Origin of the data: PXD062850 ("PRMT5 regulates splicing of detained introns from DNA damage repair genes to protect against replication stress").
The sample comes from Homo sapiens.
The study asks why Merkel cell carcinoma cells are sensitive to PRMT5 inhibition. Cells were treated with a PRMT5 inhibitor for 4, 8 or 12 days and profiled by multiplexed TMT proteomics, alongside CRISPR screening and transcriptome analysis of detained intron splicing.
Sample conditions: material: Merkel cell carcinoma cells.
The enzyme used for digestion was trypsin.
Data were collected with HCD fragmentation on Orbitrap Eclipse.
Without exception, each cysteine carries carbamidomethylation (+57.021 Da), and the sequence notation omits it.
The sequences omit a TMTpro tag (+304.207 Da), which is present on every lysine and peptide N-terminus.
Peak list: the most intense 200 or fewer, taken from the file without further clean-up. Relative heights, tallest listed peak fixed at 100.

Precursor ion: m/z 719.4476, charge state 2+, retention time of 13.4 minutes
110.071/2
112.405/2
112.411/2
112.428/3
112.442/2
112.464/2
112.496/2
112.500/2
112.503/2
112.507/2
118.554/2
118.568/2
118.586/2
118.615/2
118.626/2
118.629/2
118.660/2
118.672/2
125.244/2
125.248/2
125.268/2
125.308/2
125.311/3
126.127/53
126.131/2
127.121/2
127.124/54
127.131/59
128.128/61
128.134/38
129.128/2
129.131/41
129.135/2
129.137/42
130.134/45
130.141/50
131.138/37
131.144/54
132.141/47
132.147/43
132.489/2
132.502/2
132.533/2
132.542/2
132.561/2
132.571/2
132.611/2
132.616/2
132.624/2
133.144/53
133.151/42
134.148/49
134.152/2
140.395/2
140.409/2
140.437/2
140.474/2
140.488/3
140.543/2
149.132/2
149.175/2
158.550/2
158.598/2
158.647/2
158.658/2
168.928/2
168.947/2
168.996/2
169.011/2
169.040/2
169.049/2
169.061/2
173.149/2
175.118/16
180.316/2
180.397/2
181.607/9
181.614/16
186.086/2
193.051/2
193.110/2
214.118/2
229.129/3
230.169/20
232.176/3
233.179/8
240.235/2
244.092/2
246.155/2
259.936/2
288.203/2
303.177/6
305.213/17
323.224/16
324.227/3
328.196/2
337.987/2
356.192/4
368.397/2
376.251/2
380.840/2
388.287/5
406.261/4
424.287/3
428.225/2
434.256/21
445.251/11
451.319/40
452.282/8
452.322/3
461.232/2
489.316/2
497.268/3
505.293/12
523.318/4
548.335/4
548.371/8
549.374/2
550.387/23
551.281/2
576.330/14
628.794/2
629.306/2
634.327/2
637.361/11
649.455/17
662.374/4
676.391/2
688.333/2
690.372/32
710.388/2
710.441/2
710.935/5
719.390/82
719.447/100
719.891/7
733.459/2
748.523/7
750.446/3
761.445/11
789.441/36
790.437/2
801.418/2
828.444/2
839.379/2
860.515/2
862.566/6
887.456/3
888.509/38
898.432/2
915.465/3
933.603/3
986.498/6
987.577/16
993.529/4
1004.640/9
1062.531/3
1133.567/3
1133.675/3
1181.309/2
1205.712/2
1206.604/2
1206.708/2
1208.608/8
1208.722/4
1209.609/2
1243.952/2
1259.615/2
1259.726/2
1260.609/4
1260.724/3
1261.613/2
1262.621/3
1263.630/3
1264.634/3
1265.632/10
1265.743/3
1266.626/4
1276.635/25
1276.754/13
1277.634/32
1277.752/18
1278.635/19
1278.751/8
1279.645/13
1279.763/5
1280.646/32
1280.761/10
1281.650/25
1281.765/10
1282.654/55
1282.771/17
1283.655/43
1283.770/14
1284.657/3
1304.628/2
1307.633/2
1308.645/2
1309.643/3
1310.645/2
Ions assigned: 451.319 = y1 | 550.387 = y2 | 649.455 = y3 | 748.523 = y4 | 862.566 = y5 | 933.603 = y6 | 1004.640 = y7 | 434.256 = b1 | 505.293 = b2 | 576.330 = b3 | 690.372 = b4 | 789.441 = b5 | 888.509 = b6 | 987.577 = b7 | 406.261 = a1 | 548.335 = a3 | 662.374 = a4 | 761.445 = a5 | 860.515 = a6 | 710.441 = p-H2O 2+ | 710.935 = p-NH3 2+ | 719.447 = p 2+ | 356.192 = int. AANV | 305.213 = tag ion | 126.127 = tag reporter | 126.131 = tag reporter | 127.121 = tag reporter | 127.124 = tag reporter | 127.131 = tag reporter | 128.128 = tag reporter | 128.134 = tag reporter | 129.128 = tag reporter | 129.131 = tag reporter | 129.135 = tag reporter | 129.137 = tag reporter | 130.134 = tag reporter | 130.141 = tag reporter | 131.138 = tag reporter | 131.144 = tag reporter | 132.141 = tag reporter | 132.147 = tag reporter | 133.144 = tag reporter | 133.151 = tag reporter | 134.148 = tag reporter | 134.152 = tag reporter | 452.322 = y1 13C | 790.437 = b5 13C
Match: EAANVVVK (prob. 0.99)
Modified residues: only the fixed ones; Elemental formula: C52[13C]14H114N12[15N]4O18; Monoisotopic mass: 1436.8848 Da; Precursor error: -2.9 ppm; Cleavages seen: 7 of 7; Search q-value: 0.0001; Source protein: ATP-dependent DNA helicase Q5 (RECQL5, O94762); Taxon: Homo sapiens; Residues whose order the peaks leave open: none
Another precursor seems to contribute: FANLNEQAAR, charge 2, m/z 719.39; its peaks: 175.118 = y1 | 246.155 = y2 | 445.251 = y4 | 523.318 = b2 | 637.361 = b3 | 688.333 = y6 | 750.446 = b4 | 801.418 = y7 | 915.465 = y8 | 986.498 = y9 | 993.529 = b6